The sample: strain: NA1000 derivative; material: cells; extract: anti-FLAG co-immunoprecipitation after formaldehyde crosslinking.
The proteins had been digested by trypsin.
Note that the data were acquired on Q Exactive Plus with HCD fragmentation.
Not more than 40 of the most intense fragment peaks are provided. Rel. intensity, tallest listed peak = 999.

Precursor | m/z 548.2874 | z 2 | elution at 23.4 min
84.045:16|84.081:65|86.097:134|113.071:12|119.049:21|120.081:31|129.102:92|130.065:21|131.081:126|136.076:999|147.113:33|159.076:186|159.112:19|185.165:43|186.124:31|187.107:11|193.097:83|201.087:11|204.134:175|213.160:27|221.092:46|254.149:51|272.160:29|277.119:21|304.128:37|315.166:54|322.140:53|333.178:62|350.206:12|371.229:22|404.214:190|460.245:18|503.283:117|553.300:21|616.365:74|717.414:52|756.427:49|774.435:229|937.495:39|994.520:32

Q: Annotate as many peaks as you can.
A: 147.11 y1 +K; 204.13 y2 +G; 333.18 y3 +E; 404.21 y4 +A; 503.28 y5 +V; 616.37 y6 +L; 717.41 y7 +T; 774.44 y8 +G; 937.50 y9 +Y; 994.52 y10 +G; 159.08 b2 +TG; 322.14 b3 +Y; 129.10 y1-18; 186.12 y2-18; 187.11 y2-17; 315.17 y3-18; 350.21 y7-18^2; 756.43 y8-18; 460.25 y9-18^2; 304.13 b3-18; 131.08 a2; 185.17 internal-LV-28; 193.10 internal-GY-28; 201.09 internal-AE; 213.16 internal-LV; 221.09 internal-GY; 254.15 internal-GTL-18; 272.16 internal-GTL; 371.23 internal-GTLV; 84.05 E-18 immonium; 84.08 K-17 immonium; 86.10 L/I immonium; 136.08 Y immonium

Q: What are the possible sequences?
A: TGYGTLVAEGK, probability 0.99

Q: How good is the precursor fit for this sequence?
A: Calculated m/z: 548.2877; error: -0.5 ppm.

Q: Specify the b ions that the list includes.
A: b2 and b3.